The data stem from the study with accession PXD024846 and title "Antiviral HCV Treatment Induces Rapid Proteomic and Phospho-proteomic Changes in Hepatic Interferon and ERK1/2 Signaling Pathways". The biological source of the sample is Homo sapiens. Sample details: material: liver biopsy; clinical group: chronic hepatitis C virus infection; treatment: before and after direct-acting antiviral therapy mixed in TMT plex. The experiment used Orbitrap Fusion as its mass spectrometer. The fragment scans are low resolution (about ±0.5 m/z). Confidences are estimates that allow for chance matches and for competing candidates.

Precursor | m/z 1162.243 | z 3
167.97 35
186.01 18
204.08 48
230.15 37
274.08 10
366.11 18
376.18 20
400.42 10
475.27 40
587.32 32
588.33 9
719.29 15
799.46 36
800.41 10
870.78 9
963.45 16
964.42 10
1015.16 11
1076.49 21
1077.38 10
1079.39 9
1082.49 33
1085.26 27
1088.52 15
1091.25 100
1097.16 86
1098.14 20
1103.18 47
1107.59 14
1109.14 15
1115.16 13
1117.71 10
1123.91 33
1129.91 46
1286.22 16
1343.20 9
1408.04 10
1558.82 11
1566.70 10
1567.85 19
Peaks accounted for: none
Ranking: no peptide assigned
Measured neutral mass: 3483.707 Da